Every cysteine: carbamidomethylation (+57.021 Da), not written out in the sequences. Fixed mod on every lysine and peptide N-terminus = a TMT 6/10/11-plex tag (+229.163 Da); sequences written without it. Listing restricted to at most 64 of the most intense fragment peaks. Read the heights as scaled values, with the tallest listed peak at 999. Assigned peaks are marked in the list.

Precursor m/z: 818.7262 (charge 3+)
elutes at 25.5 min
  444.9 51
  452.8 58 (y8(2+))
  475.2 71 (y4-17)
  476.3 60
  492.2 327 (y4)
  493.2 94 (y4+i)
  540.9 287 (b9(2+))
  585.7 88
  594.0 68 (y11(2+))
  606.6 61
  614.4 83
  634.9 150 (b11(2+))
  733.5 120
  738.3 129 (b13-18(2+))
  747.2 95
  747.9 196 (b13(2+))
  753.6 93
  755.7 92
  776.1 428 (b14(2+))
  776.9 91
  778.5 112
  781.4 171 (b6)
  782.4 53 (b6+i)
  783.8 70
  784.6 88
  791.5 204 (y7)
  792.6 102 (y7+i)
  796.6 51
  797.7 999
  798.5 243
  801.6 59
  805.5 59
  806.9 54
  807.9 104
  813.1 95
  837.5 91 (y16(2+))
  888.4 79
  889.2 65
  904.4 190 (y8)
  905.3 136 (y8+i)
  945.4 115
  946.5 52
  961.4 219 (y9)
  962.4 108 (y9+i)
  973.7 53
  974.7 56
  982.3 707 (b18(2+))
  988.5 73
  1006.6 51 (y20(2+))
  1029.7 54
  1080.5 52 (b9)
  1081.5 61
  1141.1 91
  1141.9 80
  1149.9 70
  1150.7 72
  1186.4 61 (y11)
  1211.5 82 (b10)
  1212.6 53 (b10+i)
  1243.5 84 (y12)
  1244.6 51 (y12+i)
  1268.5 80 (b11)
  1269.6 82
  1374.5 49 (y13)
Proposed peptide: RGPP[Oxidation]GAP[Oxidation]GEMGPQGP[Oxidation]P[Oxidation]GEP[Oxidation]GFR, probability 0.65
Measured neutral mass: 2453.157 Da

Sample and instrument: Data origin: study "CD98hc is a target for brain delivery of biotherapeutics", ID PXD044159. Source species: Homo sapiens. Protein digestion was performed with trypsin. How were the spectra acquired? On Orbitrap Fusion, using CID. Fragments were measured at unit resolution, so match them within 0.5 m/z.